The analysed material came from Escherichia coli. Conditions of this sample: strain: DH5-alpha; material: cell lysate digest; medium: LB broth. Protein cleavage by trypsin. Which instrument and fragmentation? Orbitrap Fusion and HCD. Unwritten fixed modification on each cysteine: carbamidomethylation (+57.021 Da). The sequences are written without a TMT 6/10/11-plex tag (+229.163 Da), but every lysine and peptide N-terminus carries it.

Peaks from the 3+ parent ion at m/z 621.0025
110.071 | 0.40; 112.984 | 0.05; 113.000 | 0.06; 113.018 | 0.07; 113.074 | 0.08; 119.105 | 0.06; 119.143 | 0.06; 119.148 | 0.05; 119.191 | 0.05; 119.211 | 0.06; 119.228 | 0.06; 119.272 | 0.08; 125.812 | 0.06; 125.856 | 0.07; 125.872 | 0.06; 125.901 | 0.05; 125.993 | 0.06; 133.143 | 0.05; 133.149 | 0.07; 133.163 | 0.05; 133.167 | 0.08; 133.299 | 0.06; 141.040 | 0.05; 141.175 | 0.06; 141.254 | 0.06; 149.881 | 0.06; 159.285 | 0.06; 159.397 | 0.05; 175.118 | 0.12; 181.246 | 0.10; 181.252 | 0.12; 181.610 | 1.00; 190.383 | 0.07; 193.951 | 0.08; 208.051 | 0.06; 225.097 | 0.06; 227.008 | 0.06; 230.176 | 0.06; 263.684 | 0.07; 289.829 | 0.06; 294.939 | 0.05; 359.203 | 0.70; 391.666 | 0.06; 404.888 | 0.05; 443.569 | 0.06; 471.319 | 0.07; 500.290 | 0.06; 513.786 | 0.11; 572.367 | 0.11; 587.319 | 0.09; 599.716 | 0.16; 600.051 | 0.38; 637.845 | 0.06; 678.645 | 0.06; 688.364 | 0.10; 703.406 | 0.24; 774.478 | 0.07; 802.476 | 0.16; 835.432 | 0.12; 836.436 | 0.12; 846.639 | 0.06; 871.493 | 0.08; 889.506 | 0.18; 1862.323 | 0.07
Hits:
1. LQTMVSHFTIDPSR (secure)
Modified residues: only the fixed ones
Share of listed intensity explained: 38%
Backbone bonds with an ion: 10 of 13
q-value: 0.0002
Organism: Escherichia coli
Observed mass: 1859.986 Da
Residues whose order the peaks leave open: L1-Q2, I10-D11, P12-S13
Fragment ions: 110.071 [H immonium], 175.118 [y1], 359.203 [y3], 471.319 [b2], 513.786 [b7(2+)], 572.367 [b3], 587.319 [y5], 637.845 [b9(2+)], 688.364 [y6], 703.406 [b4], 774.478 [a5], 802.476 [b5], 835.432 [y7], 836.436 [y7 13C], 871.493 [b6-18], 889.506 [b6]